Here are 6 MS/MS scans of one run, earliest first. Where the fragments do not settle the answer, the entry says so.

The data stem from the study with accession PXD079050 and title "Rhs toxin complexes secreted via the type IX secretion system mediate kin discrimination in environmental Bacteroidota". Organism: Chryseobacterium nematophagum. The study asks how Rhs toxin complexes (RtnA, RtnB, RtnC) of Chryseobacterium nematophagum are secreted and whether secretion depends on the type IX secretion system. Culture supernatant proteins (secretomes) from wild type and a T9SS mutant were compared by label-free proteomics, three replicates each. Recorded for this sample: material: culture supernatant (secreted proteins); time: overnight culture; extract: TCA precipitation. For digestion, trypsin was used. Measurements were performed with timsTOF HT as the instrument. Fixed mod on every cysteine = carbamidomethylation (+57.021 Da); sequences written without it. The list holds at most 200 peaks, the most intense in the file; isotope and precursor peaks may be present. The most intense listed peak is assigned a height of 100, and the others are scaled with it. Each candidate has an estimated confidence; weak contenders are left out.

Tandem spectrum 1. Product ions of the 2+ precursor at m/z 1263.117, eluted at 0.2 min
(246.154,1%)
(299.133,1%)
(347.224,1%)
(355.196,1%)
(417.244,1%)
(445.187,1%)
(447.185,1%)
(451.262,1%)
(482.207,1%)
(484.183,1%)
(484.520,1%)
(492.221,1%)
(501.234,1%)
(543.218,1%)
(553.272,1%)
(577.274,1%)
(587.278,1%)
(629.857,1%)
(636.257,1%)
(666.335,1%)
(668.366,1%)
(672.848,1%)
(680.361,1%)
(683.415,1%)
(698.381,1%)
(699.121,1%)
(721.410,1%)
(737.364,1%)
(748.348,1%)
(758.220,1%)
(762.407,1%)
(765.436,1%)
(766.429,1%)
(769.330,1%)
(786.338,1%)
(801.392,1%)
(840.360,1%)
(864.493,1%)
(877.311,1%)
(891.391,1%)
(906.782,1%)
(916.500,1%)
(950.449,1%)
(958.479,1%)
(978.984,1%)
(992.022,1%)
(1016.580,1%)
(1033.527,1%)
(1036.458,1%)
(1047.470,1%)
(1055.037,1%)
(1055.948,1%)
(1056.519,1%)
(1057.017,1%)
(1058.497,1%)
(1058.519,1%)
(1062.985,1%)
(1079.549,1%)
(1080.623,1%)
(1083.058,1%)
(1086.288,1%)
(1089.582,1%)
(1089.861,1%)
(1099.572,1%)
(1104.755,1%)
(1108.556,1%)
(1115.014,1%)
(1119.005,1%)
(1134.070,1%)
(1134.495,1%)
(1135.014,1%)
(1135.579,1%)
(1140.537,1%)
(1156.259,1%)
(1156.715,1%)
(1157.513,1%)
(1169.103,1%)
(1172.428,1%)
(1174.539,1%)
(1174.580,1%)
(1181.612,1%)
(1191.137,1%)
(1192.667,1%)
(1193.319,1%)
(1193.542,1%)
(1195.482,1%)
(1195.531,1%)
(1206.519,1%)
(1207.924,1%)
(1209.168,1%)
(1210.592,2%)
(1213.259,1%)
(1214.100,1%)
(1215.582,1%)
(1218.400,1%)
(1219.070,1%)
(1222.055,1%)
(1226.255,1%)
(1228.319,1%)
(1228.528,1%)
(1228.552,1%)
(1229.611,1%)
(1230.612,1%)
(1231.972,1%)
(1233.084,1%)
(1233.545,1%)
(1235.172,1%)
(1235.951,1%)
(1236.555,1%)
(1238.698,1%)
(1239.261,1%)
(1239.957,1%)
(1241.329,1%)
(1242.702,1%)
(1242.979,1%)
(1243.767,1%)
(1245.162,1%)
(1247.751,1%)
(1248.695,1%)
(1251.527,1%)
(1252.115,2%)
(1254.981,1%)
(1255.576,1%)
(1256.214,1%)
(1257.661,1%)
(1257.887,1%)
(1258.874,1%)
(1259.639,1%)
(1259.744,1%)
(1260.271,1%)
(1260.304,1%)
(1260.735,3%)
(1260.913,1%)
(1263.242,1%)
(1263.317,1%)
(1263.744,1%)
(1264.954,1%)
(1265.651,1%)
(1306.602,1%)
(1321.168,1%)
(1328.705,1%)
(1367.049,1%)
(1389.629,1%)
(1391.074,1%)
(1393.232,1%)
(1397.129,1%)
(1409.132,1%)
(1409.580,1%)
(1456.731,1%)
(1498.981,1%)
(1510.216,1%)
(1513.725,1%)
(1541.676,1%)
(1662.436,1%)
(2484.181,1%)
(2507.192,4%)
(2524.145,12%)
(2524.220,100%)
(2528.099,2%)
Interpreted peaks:
246.154  y2
492.221  y4
769.330  y6
553.272  b6
765.436  b8
864.493  b9
1174.580  y21-H2O++
299.133  b4-H2O
2524.220  precursor
Proposed peptides:
* TGGTVHIVVNNQVSFTTNYMDAR via the M+1 peak [30%]
* TGGTVHIVVN[Deamidated]NQVSFTTNYMDAR [10%]
* TGGTVHIVVNN[Deamidated]QVSFTTNYMDAR [10%]
The extra dalton could be deamidation or an isotope peak.
Observed mass: 2524.219 Da (M+1 peak)

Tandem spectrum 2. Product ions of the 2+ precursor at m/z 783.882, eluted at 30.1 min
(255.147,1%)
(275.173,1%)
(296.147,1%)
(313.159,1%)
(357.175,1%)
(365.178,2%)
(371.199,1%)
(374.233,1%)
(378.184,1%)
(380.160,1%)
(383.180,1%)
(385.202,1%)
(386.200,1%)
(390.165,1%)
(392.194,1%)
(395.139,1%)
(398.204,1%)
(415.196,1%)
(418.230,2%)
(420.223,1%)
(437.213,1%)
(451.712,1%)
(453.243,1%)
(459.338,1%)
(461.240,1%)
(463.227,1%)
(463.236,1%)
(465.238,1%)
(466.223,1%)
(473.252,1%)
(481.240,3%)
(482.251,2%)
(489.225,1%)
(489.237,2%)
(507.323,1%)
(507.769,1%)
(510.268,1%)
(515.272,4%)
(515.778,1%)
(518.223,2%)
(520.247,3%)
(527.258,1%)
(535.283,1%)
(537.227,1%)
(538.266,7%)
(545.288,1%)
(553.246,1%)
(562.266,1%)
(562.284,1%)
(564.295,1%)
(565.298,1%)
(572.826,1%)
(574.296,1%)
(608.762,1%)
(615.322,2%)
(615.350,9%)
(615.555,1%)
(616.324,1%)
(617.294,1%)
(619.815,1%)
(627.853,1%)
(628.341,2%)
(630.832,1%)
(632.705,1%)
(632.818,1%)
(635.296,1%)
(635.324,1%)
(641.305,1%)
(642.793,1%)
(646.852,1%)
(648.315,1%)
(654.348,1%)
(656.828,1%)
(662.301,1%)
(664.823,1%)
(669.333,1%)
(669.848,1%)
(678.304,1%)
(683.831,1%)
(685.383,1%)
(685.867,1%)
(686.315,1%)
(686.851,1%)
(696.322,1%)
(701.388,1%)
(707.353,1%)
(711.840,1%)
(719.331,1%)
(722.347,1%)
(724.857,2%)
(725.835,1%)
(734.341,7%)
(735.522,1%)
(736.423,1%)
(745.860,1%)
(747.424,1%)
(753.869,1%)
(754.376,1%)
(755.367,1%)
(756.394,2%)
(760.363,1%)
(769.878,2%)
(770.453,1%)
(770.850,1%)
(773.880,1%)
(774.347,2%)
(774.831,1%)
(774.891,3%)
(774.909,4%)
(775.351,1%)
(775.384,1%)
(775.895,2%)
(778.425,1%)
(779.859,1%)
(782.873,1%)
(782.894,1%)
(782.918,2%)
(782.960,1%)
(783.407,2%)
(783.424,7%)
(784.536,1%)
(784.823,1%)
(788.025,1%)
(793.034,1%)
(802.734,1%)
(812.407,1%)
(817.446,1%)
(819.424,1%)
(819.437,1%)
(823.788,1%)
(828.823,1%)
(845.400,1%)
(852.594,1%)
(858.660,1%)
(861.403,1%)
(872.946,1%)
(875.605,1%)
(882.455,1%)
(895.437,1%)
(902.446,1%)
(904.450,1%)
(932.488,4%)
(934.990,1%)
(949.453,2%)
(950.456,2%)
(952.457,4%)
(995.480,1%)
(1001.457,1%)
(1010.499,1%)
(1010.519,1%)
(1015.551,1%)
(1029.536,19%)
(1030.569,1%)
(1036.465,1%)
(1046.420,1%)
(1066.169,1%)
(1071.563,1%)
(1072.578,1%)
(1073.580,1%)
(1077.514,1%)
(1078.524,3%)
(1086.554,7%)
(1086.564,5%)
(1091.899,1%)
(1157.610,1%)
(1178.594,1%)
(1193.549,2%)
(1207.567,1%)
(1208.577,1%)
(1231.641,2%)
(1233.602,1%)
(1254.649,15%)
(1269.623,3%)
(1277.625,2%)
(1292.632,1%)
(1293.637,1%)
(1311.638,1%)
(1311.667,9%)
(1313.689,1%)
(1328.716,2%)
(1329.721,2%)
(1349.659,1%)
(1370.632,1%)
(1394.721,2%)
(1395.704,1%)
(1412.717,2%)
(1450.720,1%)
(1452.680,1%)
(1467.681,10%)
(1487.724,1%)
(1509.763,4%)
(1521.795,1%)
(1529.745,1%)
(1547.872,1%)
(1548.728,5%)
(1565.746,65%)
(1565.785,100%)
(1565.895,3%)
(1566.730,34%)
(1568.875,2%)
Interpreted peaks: no assignments
Proposed peptides: unassigned
Observed mass: 1565.749 Da

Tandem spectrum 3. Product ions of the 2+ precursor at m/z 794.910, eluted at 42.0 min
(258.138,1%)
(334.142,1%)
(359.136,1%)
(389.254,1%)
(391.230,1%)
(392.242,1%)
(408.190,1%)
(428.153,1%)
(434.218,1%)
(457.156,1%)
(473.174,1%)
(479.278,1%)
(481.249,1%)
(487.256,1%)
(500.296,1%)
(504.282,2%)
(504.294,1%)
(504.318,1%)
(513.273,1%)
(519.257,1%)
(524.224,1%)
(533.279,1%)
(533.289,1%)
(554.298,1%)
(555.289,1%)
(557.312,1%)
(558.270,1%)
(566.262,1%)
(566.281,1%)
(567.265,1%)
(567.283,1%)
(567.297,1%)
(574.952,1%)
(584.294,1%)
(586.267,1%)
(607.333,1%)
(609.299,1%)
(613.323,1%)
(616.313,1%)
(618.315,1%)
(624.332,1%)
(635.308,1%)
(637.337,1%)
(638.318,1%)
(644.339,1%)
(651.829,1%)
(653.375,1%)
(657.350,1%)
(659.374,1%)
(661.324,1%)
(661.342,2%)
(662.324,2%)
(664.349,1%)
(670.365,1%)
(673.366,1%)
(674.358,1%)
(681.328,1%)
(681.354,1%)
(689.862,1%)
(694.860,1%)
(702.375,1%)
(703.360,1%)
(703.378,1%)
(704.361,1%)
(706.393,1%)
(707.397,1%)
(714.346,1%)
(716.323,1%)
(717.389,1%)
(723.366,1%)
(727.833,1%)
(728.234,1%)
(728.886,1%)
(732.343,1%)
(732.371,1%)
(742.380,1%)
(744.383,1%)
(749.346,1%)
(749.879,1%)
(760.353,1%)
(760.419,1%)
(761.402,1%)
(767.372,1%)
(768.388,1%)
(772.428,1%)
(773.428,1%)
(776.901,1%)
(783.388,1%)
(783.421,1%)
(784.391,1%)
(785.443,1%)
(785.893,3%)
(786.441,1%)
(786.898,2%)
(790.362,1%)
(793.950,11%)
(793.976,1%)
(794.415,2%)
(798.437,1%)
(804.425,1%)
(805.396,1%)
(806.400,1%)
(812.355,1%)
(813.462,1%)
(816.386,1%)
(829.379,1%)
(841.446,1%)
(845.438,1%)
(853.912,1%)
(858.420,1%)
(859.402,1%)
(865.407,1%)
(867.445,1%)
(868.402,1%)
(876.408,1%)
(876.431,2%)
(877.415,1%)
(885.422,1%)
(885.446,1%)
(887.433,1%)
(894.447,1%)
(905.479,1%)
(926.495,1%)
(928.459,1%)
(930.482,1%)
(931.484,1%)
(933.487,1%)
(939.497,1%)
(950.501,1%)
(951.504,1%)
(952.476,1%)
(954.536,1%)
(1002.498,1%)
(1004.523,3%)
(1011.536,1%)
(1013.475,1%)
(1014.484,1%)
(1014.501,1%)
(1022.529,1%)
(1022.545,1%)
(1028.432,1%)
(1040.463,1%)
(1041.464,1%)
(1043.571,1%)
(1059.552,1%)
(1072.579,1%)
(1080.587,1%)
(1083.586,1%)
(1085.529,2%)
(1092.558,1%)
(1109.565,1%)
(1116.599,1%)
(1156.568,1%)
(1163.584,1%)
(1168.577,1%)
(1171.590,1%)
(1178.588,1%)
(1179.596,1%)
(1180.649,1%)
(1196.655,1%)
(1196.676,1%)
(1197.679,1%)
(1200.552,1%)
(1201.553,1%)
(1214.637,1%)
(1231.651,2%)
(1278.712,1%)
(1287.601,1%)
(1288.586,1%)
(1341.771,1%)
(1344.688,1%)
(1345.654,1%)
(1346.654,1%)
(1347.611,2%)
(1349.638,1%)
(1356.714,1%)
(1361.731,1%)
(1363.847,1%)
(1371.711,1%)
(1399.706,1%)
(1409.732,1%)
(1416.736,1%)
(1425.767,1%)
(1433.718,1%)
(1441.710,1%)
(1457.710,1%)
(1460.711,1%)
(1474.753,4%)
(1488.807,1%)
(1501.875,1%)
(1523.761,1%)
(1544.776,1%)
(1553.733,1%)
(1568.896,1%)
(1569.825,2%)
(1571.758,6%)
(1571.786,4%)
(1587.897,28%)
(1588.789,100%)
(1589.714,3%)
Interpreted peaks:
637.337  y6
885.446  y8
1014.501  y9
1085.529  y10
1200.552  y11
1347.611  y12
1460.711  y13
389.254  b3
504.282  b4
952.476  b8
584.294  b11++
767.372  y7-NH3
867.445  y8-H2O
434.218  y8-H2O++
487.256  b4-NH3
557.312  b5-H2O
785.893  precursor-H2O++
1201.553  y11 M+1
Proposed peptides:
* KLFDAQ[Deamidated]TFASGFQK [75%]
* KLFDAQTFASGFQ[Deamidated]K [10%]
Localization is not certain.
Observed mass: 1587.805 Da

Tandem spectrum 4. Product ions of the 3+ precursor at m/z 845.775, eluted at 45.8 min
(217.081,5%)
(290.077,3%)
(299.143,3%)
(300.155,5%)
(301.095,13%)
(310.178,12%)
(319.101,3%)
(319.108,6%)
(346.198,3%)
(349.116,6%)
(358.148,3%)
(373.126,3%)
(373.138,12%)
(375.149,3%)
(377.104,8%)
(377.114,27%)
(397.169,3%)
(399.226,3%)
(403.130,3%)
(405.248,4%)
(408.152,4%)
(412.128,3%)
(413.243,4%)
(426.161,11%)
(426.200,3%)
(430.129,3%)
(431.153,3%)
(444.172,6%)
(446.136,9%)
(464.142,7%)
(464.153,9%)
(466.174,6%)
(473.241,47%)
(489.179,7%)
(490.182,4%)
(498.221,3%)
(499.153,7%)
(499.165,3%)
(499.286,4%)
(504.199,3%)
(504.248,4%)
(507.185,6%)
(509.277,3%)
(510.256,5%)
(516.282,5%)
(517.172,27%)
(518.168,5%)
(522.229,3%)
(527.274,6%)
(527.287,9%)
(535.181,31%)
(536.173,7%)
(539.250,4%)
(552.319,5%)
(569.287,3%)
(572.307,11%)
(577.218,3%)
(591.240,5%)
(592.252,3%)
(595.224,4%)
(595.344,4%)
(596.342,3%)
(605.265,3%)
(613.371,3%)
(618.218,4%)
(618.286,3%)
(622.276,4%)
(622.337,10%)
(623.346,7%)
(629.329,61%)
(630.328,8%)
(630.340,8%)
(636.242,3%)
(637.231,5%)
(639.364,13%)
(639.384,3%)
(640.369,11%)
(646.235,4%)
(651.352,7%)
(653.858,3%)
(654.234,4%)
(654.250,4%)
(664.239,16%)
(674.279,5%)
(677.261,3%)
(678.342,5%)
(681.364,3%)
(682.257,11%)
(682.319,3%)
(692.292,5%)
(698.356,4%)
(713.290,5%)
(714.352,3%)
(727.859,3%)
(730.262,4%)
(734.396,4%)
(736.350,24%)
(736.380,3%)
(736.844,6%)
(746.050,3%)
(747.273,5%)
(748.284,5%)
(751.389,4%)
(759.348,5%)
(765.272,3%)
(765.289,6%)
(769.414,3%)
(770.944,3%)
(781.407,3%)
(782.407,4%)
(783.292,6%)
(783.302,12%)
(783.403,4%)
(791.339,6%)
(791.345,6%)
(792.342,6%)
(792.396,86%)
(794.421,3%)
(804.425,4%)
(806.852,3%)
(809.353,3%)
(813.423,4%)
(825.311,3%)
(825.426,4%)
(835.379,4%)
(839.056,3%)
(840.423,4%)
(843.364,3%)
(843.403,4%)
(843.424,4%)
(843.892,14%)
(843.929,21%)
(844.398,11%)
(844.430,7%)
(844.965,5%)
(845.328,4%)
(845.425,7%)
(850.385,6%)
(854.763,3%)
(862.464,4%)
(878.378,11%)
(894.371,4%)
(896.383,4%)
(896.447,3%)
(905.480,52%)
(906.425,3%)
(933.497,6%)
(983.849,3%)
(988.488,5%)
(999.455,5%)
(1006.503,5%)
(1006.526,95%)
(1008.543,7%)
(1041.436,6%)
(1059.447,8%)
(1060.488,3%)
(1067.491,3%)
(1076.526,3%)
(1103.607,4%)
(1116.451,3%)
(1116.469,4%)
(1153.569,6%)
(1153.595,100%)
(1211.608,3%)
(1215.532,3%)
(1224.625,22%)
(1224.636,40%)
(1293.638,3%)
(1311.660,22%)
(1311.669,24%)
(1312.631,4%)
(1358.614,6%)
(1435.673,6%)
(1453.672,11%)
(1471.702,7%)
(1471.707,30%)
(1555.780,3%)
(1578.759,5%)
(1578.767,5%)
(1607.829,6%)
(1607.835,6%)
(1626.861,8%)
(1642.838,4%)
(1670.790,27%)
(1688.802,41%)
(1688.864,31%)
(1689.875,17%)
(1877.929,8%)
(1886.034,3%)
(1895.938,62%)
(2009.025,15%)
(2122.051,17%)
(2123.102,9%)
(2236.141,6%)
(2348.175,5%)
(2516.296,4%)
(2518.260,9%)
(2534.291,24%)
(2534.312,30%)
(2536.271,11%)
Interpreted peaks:
734.396  y7
862.464  y8
933.497  y9
1103.607  y11
1895.938  y19
2009.025  y20
2123.102  y21
2236.141  y22
746.050  y22+++
1211.608  y24++
300.155  b3
413.243  b4
527.287  b5
630.340  y6-NH3
1877.929  y19-H2O
2348.175  y23-NH3
509.277  b5-H2O
510.256  b5-NH3
1471.707  b15-H2O
499.286  a5
Proposed peptides:
* IGQ[Deamidated]LNLPSSGDFTTGLAQSSDIGKK [40%]
Observed mass: 2534.303 Da

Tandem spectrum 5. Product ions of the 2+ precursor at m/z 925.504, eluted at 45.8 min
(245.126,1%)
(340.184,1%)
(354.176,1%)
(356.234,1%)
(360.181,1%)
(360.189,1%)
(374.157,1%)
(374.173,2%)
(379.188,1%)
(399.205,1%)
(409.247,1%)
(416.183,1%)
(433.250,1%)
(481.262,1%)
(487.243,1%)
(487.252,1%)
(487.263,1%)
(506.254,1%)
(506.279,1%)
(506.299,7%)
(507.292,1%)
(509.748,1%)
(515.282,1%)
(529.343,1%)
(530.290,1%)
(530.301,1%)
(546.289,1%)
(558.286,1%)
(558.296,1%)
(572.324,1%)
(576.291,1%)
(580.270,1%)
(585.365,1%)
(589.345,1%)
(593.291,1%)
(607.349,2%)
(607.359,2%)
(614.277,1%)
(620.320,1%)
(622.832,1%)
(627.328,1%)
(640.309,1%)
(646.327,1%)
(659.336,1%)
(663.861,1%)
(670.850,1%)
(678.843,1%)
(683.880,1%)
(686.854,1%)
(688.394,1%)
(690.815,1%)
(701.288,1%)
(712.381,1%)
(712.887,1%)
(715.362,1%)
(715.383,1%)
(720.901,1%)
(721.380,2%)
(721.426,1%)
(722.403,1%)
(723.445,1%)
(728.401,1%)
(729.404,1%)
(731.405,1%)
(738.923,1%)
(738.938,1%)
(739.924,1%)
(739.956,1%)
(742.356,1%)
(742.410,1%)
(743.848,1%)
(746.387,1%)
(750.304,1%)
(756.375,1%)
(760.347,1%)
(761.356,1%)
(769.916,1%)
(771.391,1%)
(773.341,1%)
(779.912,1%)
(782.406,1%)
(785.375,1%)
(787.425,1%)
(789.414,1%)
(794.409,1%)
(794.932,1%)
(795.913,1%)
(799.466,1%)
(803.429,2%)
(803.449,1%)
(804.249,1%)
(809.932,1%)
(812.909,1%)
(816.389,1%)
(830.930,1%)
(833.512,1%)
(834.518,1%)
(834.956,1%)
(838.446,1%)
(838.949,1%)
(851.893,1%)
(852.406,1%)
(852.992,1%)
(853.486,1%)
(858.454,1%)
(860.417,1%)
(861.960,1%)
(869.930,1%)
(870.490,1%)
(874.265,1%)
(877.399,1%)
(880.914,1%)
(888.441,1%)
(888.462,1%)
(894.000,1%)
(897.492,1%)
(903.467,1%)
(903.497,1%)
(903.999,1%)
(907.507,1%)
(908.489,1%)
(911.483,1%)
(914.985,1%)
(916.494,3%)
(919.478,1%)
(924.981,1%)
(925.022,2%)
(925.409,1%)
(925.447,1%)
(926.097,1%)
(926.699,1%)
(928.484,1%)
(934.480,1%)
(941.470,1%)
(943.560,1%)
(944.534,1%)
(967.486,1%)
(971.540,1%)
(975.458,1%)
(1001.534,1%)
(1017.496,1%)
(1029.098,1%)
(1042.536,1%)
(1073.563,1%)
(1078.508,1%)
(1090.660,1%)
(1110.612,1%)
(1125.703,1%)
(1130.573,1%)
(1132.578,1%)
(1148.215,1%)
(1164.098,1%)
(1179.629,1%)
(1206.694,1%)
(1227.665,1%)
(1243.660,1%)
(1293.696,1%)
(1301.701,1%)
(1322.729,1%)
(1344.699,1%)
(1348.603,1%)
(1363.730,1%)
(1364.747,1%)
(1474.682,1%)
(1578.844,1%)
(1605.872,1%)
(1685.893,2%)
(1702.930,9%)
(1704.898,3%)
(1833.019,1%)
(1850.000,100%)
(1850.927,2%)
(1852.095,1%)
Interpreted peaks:
409.247  y3
506.299  y4
607.349  y5
833.512  y7
1090.660  y9
1363.730  y12
738.923  y13++
1605.872  y14
803.429  y14++
1702.930  y15
245.126  b2
374.173  b3
487.252  b4
558.286  b5
760.347  b7
888.441  b8
1017.496  b9
1130.573  b10
1243.660  b11
1344.699  b12
721.380  b13++
589.345  y5-H2O
944.534  y8-H2O
794.932  y14-NH3++
663.861  b12-H2O++
712.381  b13-H2O++
794.409  b14-NH3++
1685.893  b15-H2O
530.301  a5
916.494  precursor-H2O++
1850.000  precursor
340.184  internal PEL
360.189  internal PYV
712.887  b13-H2O++ M+1
834.518  y7 M+1
Proposed peptides:
* FPELASDKQ[Deamidated]LLTPYVK [90%]
Modifications: deamidation on Q9
Calculated mass: 1848.9873 Da
Bond coverage: 12 of 15
Observed mass: 1848.993 Da

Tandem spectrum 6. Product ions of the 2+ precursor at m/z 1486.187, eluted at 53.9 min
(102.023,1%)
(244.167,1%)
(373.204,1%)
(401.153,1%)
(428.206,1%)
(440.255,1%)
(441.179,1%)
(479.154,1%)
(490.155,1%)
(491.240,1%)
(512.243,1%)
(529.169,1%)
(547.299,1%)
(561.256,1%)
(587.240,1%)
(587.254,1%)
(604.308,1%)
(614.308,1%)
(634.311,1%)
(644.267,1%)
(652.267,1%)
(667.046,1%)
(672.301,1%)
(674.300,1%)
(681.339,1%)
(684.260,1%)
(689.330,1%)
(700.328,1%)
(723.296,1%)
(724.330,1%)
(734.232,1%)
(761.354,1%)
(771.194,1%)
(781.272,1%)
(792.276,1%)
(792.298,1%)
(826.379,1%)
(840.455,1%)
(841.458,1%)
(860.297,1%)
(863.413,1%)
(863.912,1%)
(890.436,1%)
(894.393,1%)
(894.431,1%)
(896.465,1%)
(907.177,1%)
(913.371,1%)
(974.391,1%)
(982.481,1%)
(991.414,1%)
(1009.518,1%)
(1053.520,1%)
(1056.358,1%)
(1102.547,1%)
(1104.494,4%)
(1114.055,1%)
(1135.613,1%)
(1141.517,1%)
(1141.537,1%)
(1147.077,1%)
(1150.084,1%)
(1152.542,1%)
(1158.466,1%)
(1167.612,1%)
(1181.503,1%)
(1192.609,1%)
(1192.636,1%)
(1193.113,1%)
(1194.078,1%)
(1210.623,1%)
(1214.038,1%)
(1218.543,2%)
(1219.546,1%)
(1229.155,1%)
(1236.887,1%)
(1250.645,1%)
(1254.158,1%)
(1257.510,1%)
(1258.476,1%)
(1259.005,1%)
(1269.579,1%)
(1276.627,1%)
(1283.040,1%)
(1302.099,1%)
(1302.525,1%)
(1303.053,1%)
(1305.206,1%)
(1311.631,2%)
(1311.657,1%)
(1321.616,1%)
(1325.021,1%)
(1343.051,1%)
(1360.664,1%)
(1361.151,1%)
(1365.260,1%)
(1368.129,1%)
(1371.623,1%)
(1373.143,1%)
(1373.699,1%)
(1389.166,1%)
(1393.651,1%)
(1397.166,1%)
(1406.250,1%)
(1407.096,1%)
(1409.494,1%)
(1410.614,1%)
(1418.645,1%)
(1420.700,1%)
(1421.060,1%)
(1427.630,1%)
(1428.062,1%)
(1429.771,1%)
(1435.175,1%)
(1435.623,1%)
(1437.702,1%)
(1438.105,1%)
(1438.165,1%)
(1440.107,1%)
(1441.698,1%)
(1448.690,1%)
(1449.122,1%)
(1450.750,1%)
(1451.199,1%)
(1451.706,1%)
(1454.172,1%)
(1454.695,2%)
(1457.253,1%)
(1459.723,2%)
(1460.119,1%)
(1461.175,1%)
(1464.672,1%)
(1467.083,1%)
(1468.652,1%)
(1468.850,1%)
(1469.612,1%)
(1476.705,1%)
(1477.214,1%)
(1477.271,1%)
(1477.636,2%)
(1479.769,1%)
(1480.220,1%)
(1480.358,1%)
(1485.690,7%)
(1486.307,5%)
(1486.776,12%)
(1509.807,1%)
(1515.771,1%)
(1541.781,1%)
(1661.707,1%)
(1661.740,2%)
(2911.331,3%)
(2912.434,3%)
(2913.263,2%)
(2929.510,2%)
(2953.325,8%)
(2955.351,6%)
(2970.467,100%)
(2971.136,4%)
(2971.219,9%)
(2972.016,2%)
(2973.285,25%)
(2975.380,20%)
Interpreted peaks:
244.167  y2
373.204  y3
634.311  y6
1311.631  y13
1321.616  y25++
587.240  b5
644.267  b6
991.414  b9
1104.494  b10
1218.543  b11
1393.651  y14-NH3
441.179  b4-NH3
974.391  b9-NH3
1454.172  precursor-CH4SO++
1477.636  precursor-NH3++
1219.546  b11 M+1
Proposed peptides:
* NSQQEGM[Oxidation]SIINPDMVSAVN[Deamidated]FSAGGFEPK [70%]
* NSQQEGM[Oxidation]SIINPDMVSAVNFSAGGFEPK via the M+1 peak [20%]
The extra dalton could be deamidation or an isotope peak.
Observed mass: 2970.359 Da